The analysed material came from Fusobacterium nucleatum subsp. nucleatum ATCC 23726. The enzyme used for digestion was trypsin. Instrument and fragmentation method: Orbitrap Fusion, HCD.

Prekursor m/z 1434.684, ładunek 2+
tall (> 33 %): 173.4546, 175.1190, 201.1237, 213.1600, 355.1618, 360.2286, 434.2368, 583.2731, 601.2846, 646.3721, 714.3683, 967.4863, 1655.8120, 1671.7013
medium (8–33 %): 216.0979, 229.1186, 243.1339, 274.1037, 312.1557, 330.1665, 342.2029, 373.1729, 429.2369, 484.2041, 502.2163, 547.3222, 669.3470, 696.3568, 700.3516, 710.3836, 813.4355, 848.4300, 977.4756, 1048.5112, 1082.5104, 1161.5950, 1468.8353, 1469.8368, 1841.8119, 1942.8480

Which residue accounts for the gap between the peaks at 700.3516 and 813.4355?
Observed difference: 113.0839. Matching residue: leucine or isoleucine (L/I). Residue mass: 113.0841.

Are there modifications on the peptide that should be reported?
None.

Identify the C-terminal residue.
Residue: arginine (R).

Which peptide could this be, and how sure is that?
VGDTVEVLITGLSEEEDDQEYITASR
Estimated confidence: high
Competing matches: VGDTEVVLITGLSEEEDDQEYITASR, very low
These differ by one swap of neighbours.

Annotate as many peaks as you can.
175.1190 y1+; 201.1237 int. TV; 213.1600 int. VL; 229.1186 int. VE; 274.1037 int. GDT; 312.1557 int. TVE-H2O; 330.1665 int. TVE; 342.2029 int. EVL; 355.1618 b4-H2O+; 373.1729 b4+; 429.2369 int. TVEV; 434.2368 y4+; 547.3222 y5+; 583.2731 b6-H2O+; 601.2846 b6+; 700.3516 b7+; 710.3836 y6+; 813.4355 b8+; 967.4863 y8+; 1082.5104 y9+; 1671.7013 y14+; 1841.8119 y16+; 1942.8480 y17+

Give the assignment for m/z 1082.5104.
The identity of the m/z 1082.5104 peak is y9+: the last 9 residues (DQEYITASR), charge 1+.